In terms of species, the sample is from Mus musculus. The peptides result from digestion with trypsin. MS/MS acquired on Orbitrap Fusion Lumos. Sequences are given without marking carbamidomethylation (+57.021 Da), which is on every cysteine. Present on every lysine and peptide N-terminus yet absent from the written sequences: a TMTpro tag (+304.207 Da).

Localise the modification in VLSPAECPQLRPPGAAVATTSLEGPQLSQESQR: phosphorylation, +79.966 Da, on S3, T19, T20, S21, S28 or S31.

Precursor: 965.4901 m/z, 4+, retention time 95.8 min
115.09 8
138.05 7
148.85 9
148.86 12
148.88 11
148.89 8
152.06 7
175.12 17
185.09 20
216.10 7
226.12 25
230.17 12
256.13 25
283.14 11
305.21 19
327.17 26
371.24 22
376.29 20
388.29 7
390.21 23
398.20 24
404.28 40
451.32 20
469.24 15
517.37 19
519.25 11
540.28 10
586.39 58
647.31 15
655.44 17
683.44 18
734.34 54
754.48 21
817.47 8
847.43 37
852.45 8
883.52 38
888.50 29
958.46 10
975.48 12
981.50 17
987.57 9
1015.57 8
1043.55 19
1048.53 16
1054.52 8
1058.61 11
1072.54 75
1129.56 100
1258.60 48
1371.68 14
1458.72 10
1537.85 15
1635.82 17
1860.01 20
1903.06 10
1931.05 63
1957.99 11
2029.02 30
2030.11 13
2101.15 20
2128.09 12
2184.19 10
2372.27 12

The site of modification is S3; the peptide is VLS(ph)PAECPQLRPPGAAVATTSLEGPQLSQESQR. The modification must be on S3, not on T19, to fit b6+ at 981.50, b11+ at 1635.82 and b16+ at 2029.02. The signal assigned to b6+ at 981.50, b11+ at 1635.82 and b16+ at 2029.02 is compatible with S3 and not with T20. S3 fits b6+ at 981.50, b11+ at 1635.82 and b16+ at 2029.02; the alternative, S21, fails to.

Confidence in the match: 99%
Identified fragments: 175.12 -> y1+; 216.10 -> internal SQ; 226.12 -> internal PQ; 283.14 -> internal GPQ; 305.21 -> tag ion; 376.29 -> a1+; 390.21 -> y3+; 404.28 -> b1+; 517.37 -> b2+; 519.25 -> y4+; 586.39 -> b3-H3PO4+; 647.31 -> y5+; 683.44 -> b4-H3PO4+; 734.34 -> y6+; 754.48 -> b5-H3PO4+; 847.43 -> y7+; 852.45 -> b5+; 883.52 -> b6-H3PO4+; 958.46 -> y8-NH3+; 975.48 -> y8+; 981.50 -> b6+; 1015.57 -> b17-H3PO4++; 1043.55 -> b7-H3PO4+; 1072.54 -> y9+; 1129.56 -> y10+; 1258.60 -> y11+; 1371.68 -> y12+; 1458.72 -> y13+; 1537.85 -> b11-H3PO4+; 1635.82 -> b11+; 1860.01 -> b15-H3PO4+; 1931.05 -> b16-H3PO4+; 1957.99 -> b15+; 2029.02 -> b16+; 2030.11 -> b17-H3PO4+; 2101.15 -> b18-H3PO4+; 2128.09 -> b17+